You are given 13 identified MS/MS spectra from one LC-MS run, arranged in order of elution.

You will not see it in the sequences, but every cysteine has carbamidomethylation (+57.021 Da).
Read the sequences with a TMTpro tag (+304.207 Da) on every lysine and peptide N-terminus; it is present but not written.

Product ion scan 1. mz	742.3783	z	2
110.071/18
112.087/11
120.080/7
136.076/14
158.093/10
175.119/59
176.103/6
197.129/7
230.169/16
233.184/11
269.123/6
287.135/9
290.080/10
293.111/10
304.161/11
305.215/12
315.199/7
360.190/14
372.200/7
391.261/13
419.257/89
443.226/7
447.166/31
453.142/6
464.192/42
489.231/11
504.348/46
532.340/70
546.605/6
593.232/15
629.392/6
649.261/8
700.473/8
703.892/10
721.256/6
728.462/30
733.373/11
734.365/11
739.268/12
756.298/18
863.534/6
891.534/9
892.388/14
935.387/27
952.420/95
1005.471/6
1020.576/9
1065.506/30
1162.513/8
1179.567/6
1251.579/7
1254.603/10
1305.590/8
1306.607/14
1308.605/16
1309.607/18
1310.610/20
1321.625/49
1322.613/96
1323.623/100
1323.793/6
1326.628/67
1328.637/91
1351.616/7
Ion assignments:
175.119: y1 +R
304.161: y2 +E
464.192: y3 +C
593.232: y4 +E
756.298: y5 +Y
952.420: y7 +PV
1065.506: y8 +I
419.257: b1 +N
532.340: b2 +I
629.392: b3 +P
728.462: b4 +V
1020.576: b6 +YE
158.093: y1-NH3
287.135: y2-NH3
447.166: y3-NH3
739.268: y5-NH3
935.387: y7-NH3
391.261: a1
504.348: a2
733.373: precursor-H2O 2+
197.129: int PV
290.080: int EC
293.111: int YE
360.190: int PVY
453.142: int YEC
489.231: int PVYE
649.261: int PVYEC
112.087: Imm-R-NH3
136.076: Imm-Y
305.215: tag ion
Best match: NIPVYECER (99%)
Measured neutral mass: 1482.742 Da

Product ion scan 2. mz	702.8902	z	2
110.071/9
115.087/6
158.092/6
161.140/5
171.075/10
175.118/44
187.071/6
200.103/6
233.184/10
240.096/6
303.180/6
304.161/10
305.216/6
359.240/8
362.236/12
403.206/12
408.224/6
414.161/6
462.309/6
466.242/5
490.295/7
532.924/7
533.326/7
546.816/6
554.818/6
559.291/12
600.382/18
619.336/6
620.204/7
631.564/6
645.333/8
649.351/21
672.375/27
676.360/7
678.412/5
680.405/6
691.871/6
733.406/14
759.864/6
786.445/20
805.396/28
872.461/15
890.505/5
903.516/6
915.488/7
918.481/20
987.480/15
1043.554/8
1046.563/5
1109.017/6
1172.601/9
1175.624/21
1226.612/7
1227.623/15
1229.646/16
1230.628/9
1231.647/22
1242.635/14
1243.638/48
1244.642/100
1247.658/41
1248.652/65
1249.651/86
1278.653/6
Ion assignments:
175.118: y1 +R
359.240: y3 +AL
600.382: y5 +LQ
786.445: y7 +GE
915.488: y8 +E
1043.554: y10 +GA
362.236: b1 +G
490.295: b3 +GA
619.336: b4 +E
676.360: b5 +G
805.396: b6 +E
918.481: b7 +L
1046.563: b8 +Q
158.092: y1-NH3
462.309: a3
305.216: tag ion
Best match: GGAEGELQALR (99%)
Measured neutral mass: 1403.766 Da

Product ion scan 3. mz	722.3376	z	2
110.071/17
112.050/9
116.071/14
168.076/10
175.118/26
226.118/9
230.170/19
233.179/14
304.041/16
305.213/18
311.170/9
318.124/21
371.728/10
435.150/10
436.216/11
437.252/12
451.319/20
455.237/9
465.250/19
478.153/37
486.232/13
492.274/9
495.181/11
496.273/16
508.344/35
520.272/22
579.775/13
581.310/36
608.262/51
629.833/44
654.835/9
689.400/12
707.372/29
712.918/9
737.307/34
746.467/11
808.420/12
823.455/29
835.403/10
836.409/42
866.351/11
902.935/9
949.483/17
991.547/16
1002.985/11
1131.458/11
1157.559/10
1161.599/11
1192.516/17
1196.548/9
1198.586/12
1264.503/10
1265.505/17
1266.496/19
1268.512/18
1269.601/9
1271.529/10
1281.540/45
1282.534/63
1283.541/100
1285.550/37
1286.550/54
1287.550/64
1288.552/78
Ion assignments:
175.118: y1 +R
495.181: y3 +CC
608.262: y4 +L
737.307: y5 +E
866.351: y6 +E
465.250: b1 +C
707.372: b3 +LE
836.409: b4 +E
949.483: b5 +L
318.124: y2-NH3
478.153: y3-NH3
437.252: a1
808.420: a4
305.213: tag ion
Best match: CLEELCCR (99%)
Measured neutral mass: 1442.661 Da

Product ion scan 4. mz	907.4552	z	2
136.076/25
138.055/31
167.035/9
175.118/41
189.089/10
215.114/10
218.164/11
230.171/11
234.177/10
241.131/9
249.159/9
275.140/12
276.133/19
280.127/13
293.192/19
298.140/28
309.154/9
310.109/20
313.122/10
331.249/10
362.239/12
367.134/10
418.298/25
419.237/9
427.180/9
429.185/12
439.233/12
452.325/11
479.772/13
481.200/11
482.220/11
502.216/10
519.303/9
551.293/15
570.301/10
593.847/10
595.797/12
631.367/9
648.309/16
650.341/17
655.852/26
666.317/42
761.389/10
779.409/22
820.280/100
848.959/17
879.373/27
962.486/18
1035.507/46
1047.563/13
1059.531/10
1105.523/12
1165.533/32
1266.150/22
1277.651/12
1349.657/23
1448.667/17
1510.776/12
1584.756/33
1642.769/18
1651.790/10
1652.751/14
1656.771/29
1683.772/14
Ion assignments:
175.118: y1 +R
1035.507: y9
1349.657: y12 +NSI
666.317: b3 +CNS
779.409: b4 +I
1510.776: b11
648.309: b3-H2O
761.389: b4-H2O
551.293: a2
280.127: int PAE-H2O
298.140: int PAE
136.076: Imm-Y
Best match: CNSIPAEYISAER (90%)
Measured neutral mass: 1812.896 Da

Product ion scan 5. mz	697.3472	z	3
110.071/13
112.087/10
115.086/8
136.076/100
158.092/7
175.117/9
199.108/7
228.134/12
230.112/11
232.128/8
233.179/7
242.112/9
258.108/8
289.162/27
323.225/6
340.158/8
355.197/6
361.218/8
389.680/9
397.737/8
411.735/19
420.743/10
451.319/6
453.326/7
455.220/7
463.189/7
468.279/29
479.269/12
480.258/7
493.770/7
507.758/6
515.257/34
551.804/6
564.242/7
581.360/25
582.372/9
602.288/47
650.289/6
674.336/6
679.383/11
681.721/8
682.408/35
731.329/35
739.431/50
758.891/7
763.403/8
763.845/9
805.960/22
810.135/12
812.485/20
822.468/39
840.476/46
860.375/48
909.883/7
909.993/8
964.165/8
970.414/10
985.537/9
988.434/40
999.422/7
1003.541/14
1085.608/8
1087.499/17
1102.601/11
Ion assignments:
175.117: y1 +R
289.162: y3 +GG
515.257: y5 +PE
602.288: y6 +S
731.329: y7 +E
860.375: y8 +E
988.434: y9 +Q
1087.499: y10 +V
468.279: b1 +Y
581.360: b2 +L
682.408: b3 +T
739.431: b4 +G
840.476: b5 +T
1003.541: b6 +Y
1102.601: b7 +V
158.092: y1-NH3
970.414: y9-H2O
822.468: b5-H2O
985.537: b6-H2O
812.485: a5
228.134: int VQ
230.112: int QE-CO
258.108: int QE
112.087: Imm-R-NH3
136.076: Imm-Y
Best match: YLTGTYVQEESPEGGR (99%)
Measured neutral mass: 2089.020 Da

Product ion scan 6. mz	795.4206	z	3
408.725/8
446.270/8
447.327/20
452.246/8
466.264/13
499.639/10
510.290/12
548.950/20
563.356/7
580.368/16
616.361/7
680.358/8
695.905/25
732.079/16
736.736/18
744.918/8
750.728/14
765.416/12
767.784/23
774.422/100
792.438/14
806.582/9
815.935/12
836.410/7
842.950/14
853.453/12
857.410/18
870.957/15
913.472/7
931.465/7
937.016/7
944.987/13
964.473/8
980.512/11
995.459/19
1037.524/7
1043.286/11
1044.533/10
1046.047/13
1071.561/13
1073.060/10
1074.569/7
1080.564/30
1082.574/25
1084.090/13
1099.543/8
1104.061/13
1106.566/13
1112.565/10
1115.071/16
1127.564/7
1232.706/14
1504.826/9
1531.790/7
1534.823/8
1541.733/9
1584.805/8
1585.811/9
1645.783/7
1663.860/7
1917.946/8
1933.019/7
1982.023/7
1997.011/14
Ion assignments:
580.368: y2 +EK
792.438: y4 +PD
510.290: y6 2+ +AR
1504.826: y11
1933.019: y15
452.246: b1 +M[+15.9949]
680.358: b3 +LD
995.459: b6 +AED
774.422: y4-H2O
466.264: y5-NH3 2+
616.361: b3-CH4SO
931.465: b6-CH4SO
Best match: M[+15.9949]LDAEDIVGTARPDEK (90%)
Measured neutral mass: 2383.240 Da

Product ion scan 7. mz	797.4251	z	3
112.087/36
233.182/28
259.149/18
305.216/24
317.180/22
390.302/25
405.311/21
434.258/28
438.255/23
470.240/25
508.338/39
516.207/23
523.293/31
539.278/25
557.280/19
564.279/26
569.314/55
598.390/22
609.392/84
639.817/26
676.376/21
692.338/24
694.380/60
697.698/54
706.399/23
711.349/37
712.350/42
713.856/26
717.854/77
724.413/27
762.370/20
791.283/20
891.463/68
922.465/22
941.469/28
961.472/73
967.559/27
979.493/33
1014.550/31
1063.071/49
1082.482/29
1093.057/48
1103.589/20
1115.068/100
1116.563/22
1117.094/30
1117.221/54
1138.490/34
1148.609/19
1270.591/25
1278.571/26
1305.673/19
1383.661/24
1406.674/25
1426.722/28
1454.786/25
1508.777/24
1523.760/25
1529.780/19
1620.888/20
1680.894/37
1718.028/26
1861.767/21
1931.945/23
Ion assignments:
508.338: y2 +GK
609.392: y3 +T
724.413: y4 +D
1680.894: y13
434.258: b1 +E
1383.661: b9
692.338: b9 2+
891.463: b13 2+
706.399: y4-H2O
539.278: b6-NH3 2+
639.817: b8-H2O 2+
961.472: b15-H2O 2+
112.087: Imm-R-NH3
305.216: tag ion
Best match: EEFDRLDSSAVLDTGK (90%)
Measured neutral mass: 2389.253 Da

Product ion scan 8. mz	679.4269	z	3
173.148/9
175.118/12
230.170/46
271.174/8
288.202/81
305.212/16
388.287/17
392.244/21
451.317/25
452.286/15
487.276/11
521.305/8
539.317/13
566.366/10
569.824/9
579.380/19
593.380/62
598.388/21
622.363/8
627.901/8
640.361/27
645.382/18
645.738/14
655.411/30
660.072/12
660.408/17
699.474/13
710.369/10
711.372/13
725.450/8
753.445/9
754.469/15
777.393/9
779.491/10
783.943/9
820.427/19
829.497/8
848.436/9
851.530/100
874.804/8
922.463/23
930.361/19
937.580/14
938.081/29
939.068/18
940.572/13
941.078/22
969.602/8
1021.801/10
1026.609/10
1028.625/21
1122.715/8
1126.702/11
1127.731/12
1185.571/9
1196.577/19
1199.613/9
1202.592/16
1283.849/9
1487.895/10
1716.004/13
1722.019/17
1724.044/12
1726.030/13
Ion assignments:
451.317: y1 +K
598.388: y2 +F
655.411: y3 +G
754.469: y4 +V
851.530: y5 +P
1283.849: y6 +K
392.244: b1 +S
539.317: b2 +F
640.361: b3 +T
753.445: b4 +I
593.380: b5 2+ +K
521.305: b2-H2O
622.363: b3-H2O
725.450: a4
305.212: tag ion
Best match: SFTIKPVGFK (99%)
Measured neutral mass: 2035.259 Da

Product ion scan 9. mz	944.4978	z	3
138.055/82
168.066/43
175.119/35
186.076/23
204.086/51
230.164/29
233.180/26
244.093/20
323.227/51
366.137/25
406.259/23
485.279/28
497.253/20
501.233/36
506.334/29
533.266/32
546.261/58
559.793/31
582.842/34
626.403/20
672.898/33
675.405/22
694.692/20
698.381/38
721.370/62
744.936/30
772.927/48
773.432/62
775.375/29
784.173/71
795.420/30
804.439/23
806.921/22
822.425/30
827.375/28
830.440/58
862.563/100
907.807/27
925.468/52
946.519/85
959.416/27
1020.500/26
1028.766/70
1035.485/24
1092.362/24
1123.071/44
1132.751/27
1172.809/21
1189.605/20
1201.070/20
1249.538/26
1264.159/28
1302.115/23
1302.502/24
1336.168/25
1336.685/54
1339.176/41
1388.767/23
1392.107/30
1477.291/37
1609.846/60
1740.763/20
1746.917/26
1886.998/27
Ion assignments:
175.119: y1 +R
626.403: y5
672.898: y12 2+
772.927: y14 2+ +AE
830.440: y15 2+ +D
675.405: b3 +QLE
946.519: b6 +AAE
1264.159: b21-NH3 2+
773.432: y14 2+ isotope
Best match: QLEAAEPEDAELTFGSGRPQLLR (90%)
Measured neutral mass: 2830.472 Da

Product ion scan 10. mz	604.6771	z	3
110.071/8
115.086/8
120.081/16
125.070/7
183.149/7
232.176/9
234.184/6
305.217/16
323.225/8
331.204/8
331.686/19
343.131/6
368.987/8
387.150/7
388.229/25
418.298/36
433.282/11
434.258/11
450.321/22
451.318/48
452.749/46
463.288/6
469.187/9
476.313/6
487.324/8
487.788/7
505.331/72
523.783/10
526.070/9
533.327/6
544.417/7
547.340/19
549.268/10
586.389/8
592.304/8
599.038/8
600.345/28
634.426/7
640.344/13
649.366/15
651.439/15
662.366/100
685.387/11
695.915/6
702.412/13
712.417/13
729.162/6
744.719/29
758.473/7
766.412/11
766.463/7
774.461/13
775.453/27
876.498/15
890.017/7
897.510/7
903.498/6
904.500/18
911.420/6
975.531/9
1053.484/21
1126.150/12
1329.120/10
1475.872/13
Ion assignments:
451.318: y1 +K
651.439: y3 +SL
766.463: y4 +D
434.258: b1 +E
547.340: b2 +L
662.366: b3 +D
775.453: b4 +L
904.500: b5 +E
975.531: b6 +A
876.498: a5
387.150: int EAAD
305.217: tag ion
Best match: ELDLEAADSLK (99%)
Measured neutral mass: 1811.009 Da

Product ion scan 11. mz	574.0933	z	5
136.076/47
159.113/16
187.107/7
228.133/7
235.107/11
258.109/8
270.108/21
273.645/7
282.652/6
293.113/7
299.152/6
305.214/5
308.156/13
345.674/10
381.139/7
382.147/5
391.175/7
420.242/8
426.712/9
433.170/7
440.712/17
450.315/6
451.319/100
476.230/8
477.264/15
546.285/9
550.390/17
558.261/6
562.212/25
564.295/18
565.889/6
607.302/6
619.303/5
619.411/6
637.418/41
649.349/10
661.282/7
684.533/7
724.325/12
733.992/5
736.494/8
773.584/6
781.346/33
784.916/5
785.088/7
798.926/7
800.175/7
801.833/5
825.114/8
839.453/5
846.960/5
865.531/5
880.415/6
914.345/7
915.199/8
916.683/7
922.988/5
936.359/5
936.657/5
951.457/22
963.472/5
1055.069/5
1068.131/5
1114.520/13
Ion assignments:
451.319: y1 +K
550.390: y2 +V
637.418: y3 +S
736.494: y4 +V
865.531: y5 +E
649.349: y9 2+
420.242: b1 +D
477.264: b2 +G
564.295: b3 +S
724.325: b4 +C
781.346: b5 +G
880.415: b6 +V
951.457: b7 +A
1114.520: b8 +Y
619.411: y3-H2O
546.285: b3-H2O
159.113: int VS-CO
187.107: int VS
228.133: int VQ
235.107: int AY
258.109: int QE
270.108: int PGD
293.113: int YE
433.170: int PGDY
562.212: int PGDYE
661.282: int PGDYEV
136.076: Imm-Y
305.214: tag ion
Best match: DGSCGVAYVVQEPGDYEVSVK (99%)
Measured neutral mass: 2865.430 Da

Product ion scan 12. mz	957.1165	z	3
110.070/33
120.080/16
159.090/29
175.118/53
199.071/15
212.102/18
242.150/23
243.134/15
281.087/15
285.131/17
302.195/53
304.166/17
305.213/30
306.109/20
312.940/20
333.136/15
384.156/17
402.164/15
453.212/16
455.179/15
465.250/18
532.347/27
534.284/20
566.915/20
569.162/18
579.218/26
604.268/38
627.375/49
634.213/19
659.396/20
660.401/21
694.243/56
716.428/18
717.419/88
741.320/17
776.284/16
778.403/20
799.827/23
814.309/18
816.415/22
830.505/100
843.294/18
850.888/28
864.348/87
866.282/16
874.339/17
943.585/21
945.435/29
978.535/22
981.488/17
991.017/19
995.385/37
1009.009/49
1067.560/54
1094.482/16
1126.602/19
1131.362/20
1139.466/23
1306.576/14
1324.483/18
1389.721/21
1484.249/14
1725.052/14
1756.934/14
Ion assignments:
175.118: y1 +R
579.218: y4 +CED
694.243: y5 +D
864.348: y7 +AV
995.385: y8 +M
660.401: b5
717.419: b6 +G
830.505: b7 +L
943.585: b8 +I
402.164: y3-NH3
776.284: y6-NH3
1324.483: y11-NH3
242.150: int AVA
305.213: tag ion
Best match: GAVAGGLIQDLDNCSVMAVDCEDR (90%)
Measured neutral mass: 2868.328 Da

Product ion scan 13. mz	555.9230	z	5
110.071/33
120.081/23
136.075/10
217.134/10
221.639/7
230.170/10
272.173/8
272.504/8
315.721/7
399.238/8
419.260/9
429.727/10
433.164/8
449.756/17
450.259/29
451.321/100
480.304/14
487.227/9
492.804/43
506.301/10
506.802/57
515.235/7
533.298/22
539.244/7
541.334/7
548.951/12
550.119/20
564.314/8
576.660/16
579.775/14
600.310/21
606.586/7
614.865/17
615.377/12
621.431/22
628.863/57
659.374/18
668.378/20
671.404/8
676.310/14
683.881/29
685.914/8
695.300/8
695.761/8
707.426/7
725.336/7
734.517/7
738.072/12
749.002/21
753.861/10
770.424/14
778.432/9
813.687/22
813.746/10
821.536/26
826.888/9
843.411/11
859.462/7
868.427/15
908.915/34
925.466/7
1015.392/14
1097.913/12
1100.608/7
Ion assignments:
451.321: y1 +K
621.431: y3 +GL
734.517: y4 +L
821.536: y5 +S
668.378: y9 2+
450.259: b5 2+
506.802: b6 2+ +I
628.863: b8 2+ +PF
778.432: b11 2+ +LAD
738.072: b17 3+
659.374: y9-H2O 2+
487.227: int YVHS
110.071: Imm-H
120.081: Imm-F
136.075: Imm-Y
Best match: RFPHGIPFLADYVHSLGLK (99%)
Measured neutral mass: 2774.579 Da

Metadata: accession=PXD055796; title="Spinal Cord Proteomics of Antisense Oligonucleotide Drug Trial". The biological source of the sample is Homo sapiens. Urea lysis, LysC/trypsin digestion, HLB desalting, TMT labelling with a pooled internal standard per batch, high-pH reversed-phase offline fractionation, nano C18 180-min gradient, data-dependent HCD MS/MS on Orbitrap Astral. Sample conditions: run type: fraction series; material: spinal cord tissue; extract: high-pH reversed-phase peptide fraction; fraction: 58. The protease used was trypsin. Tandem mass spectra were obtained on Orbitrap Astral by means of HCD fragmentation.